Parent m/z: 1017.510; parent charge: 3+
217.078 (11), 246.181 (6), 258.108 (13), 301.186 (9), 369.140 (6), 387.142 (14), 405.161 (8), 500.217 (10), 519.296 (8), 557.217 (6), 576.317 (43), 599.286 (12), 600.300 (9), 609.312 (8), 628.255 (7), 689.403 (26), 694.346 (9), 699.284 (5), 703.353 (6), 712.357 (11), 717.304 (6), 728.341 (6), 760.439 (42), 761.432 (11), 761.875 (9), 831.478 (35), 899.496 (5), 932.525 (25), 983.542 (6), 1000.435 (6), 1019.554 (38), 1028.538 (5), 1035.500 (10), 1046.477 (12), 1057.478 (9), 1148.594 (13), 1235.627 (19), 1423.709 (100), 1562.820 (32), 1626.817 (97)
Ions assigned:
y(2)+ +VK: 246.18
y(4)+ +C[+57.0215]L: 519.30
y(5)+ +G: 576.32
y(6)+ +L: 689.40
y(7)+ +A: 760.44
y(8)+ +A: 831.48
y(9)+ +T: 932.53
y(10)+ +S: 1019.55
y(11)+ +E: 1148.59
y(12)+ +S: 1235.63
y(14)+ +ST: 1423.71
y(14)++: 712.36
b(6)+: 600.30
y(12)-H2O++: 609.31
y(14)-H2O++: 703.35
int STSE: 405.16
Candidates:
#1 [+42.0106]-STKGPSVFPLAPC[+57.0215]SRSTSESTAALGC[+57.0215]LVK (prob. 90%)
Modified residues: acetylation on the N-terminus, carbamidomethylation on C13 and carbamidomethylation on C26 | Theoretical neutral mass: 3049.5213 Da | Share of listed intensity explained: 56% | Backbone bonds with an ion: 12 of 28 | Residues the ladder does not order: S1-S6, V7-R15, S16-T17, C26-L27, V28-K29

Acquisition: Source species: Homo sapiens. Conditions of this sample: material: serum antibodies; clinical group: pemphigus; extract: desmoglein affinity-purified (bound) fraction; method: LC-MS/MS, Q Exactive Plus. Enzymatic digestion was performed using trypsin. MS/MS fragmentation: HCD.